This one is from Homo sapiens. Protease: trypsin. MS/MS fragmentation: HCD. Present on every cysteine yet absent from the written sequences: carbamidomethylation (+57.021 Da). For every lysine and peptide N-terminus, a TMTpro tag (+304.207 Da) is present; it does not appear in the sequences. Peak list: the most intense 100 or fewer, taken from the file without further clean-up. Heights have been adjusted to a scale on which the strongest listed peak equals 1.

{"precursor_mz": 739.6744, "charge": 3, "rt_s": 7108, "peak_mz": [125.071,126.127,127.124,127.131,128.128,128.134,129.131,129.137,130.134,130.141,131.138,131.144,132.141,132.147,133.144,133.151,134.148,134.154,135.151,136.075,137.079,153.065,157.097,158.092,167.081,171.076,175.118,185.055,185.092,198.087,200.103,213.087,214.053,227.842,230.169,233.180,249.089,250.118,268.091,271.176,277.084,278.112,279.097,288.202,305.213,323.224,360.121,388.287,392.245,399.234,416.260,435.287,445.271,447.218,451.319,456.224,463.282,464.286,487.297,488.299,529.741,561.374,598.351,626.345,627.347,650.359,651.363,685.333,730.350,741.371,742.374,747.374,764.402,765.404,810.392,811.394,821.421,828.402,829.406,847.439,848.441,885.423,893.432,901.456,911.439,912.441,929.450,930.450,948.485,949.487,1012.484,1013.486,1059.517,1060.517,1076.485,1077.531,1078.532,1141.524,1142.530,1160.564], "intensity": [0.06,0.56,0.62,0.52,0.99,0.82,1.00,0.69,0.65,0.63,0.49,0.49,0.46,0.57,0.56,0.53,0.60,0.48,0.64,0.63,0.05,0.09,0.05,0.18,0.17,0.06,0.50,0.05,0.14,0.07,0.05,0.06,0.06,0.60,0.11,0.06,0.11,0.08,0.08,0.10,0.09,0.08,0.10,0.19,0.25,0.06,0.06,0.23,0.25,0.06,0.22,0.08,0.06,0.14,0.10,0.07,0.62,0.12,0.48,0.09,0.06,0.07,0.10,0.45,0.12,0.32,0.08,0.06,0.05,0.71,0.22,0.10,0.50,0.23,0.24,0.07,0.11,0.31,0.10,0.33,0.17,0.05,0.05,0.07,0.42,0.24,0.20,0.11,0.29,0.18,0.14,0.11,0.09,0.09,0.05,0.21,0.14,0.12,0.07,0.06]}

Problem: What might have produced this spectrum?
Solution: SAYDSTM[Oxidation]ETM[Oxidation]NYAQIR (prob. 99%)

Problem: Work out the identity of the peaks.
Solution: 129.131 (tag reporter); 128.128 (tag reporter); 128.134 (tag reporter); 741.371 (b4); 129.137 (tag reporter); 130.134 (tag reporter); 135.151 (tag reporter); 130.141 (tag reporter); 136.075 (imm(Y)); 463.282 (b2); 127.124 (tag reporter); 134.148 (tag reporter); 132.147 (tag reporter); 133.144 (tag reporter); 126.127 (tag reporter); 133.151 (tag reporter); 127.131 (tag reporter); 764.402 (y6); 175.118 (y1); 131.144 (tag reporter); 131.138 (tag reporter); 134.154 (tag reporter); 487.297 (y4); 132.141 (tag reporter); 626.345 (b3); 911.439 (y7); 847.439 (y7-CH4SO); 650.359 (y5); 828.402 (b5); 948.485 (y8-CH4SO); 305.213 (whole tag); 392.245 (b1); 912.441 (y7 M+1); 810.392 (b5-H2O); 765.404 (y6 M+1); 416.260 (y3); 742.374 (b4 M+1); 1077.531 (y9-CH4SO); 929.450 (b6); 288.202 (y2); 158.092 (y1-NH3); 949.487 (y8-CH4SO M+1); 848.441 (y7-CH4SO M+1); 1012.484 (y8); 1078.532 (y9-CH4SO M+1); 1141.524 (y9); 627.347 (b3 M+1); 464.286 (b2 M+1); 930.450 (b6 M+1); 1013.486 (y8 M+1); 249.089 (int. TM[Oxidation]); 598.351 (a3); 829.406 (b5 M+1); 747.374 (y6-NH3); 271.176 (y2-NH3); 279.097 (int. YD); 277.084 (int. M[Oxidation]E); 488.299 (y4 M+1); 435.287 (a2); 278.112 (int. NY); 651.363 (y5 M+1); 250.118 (int. NY-CO); 901.456 (a6); 811.394 (b5-H2O M+1); 1142.530 (y9 M+1); 456.224 (y7++); 399.234 (y3-NH3); 445.271 (b2-H2O); 1076.485 (b7); 200.103 (int. AQ); 137.079 (imm(Y) M+1)

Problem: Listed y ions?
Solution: y1, y2, y3, y4, y5, y6, y7, y8 and y9.

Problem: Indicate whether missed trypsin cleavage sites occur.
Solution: It has none.